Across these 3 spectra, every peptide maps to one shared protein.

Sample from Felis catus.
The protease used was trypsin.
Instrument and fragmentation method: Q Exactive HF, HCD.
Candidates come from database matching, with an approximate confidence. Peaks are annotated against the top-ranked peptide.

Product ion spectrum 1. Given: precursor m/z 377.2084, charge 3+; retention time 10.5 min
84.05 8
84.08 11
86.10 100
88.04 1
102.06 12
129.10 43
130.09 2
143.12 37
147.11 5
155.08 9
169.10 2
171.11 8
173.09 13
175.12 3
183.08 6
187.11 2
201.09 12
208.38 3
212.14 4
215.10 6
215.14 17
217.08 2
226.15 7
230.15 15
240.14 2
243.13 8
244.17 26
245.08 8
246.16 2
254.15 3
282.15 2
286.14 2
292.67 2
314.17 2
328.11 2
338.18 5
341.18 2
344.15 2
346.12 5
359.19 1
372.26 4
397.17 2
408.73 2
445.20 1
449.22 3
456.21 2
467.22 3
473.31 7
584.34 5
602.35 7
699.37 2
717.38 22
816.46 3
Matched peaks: y1 147.11 | y2 244.17 | y3 372.26 | y4 473.31 | y5 602.35 | y6 717.38 | y6++ 359.19 | y7 816.46 | y7++ 408.73 | b2 243.13 | b3 314.17 | y1-H2O 129.10 | y1-NH3 130.09 | y2-H2O 226.15 | y5-H2O 584.34 | y5-H2O++ 292.67 | y6-H2O 699.37 | a2 215.14 | int AV-CO 143.12 | int AV 171.11 | int EA-CO 173.09 | int EA-H2O 183.08 | int VD-CO 187.11 | int EA 201.09 | int TK-H2O 212.14 | int VD 215.10 | int DE-CO 217.08 | int TK 230.15 | int DE 245.08 | int AVD 286.14 | int DET-H2O 328.11 | int VDE 344.15 | int DET 346.12 | Imm-E-H2O 84.05 | Imm-K-NH3 84.08 | Imm-L/I 86.10 | Imm-D 88.04 | Imm-E 102.06
Match: IEAVDETKPK [secure]

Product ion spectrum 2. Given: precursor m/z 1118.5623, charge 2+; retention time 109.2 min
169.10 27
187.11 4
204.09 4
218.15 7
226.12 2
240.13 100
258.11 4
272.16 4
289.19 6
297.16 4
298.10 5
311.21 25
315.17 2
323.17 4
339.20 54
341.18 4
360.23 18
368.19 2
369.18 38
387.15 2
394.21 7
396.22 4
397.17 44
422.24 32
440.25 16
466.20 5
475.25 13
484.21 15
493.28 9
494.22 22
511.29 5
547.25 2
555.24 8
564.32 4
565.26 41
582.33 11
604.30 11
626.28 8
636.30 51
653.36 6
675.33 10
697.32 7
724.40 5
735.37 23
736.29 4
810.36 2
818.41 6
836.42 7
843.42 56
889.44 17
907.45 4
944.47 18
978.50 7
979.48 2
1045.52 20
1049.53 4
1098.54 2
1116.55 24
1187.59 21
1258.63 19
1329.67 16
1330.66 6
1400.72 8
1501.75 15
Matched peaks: y2 218.15 | y3 289.19 | y4 360.23 | y5 475.25 | y6 604.30 | y7 675.33 | y9 843.42 | y10 944.47 | y11 1045.52 | y12 1116.55 | y13 1187.59 | y14 1258.63 | y15 1329.67 | y16 1400.72 | y17 1501.75 | b3 298.10 | b4 397.17 | b5 494.22 | b6 565.26 | b7 636.30 | b8 735.37 | b9 836.42 | b10 907.45 | b12 1049.53 | y3-NH3 272.16 | y12-H2O 1098.54 | b6-H2O 547.25 | b9-H2O 818.41 | b10-H2O 889.44 | a4 369.18 | int PA 169.10 | int PAA 240.13 | int DAA 258.11 | int TAAA 315.17 | int VPAA 339.20 | int TPAA 341.18 | int AAED 387.15 | int PAAVT 440.25 | int PAAED 484.21 | int PAAVTA 511.29
Match: [-17.0265]-QADVPAAVTAAAAATTPAAEDAAAK [secure]

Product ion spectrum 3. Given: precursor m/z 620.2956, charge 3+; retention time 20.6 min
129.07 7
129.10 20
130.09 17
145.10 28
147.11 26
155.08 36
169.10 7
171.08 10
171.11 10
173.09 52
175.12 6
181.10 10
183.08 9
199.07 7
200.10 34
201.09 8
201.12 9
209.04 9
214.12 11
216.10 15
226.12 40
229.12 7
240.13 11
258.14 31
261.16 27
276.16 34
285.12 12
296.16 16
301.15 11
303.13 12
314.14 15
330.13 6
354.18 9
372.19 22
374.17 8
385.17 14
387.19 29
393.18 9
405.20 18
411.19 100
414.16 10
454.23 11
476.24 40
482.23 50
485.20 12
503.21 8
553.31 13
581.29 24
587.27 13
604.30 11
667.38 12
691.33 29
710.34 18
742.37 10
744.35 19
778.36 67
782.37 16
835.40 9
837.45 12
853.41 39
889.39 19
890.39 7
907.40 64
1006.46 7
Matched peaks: y1 147.11 | y2 276.16 | y3 405.20 | y4 476.24 | y5 604.30 | y6 691.33 | y7 778.36 | y8 907.40 | y9 1006.46 | y14++ 744.35 | b2 173.09 | b4 372.19 | b8 782.37 | b9 853.41 | y1-H2O 129.10 | y1-NH3 130.09 | y2-H2O 258.14 | y3-H2O 387.19 | y5-NH3 587.27 | y8-H2O 889.39 | b2-H2O 155.08 | b3-H2O 226.12 | b4-H2O 354.18 | b9-H2O 835.40 | a2 145.10 | int AV 171.11 | int AE-H2O 183.08 | int AQ 200.10 | int AE 201.09 | int VE-CO 201.12 | int SQ 216.10 | int VE 229.12 | int SSQ-H2O 285.12 | int PPT 296.16 | int TAQ 301.15 | int SSQ 303.13 | int PTD 314.14 | int AEE 330.13 | int SSQA 374.17 | int PTDA 385.17 | int PPTD 411.19 | int PPTDA 482.23 | int PPTDAV 581.29
Match: ATAQPPTDAVESSQAEEK [secure]

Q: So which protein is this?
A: Neuromodulin (GAP43, Q6S9D9).

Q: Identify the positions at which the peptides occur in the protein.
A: QADVPAAVTAAAAATTPAAEDAAAK (170-194), ATAQPPTDAVESSQAEEK (195-212), IEAVDETKPK (213-222).

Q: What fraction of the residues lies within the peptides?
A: 53 of 242 amino acid residues (22%).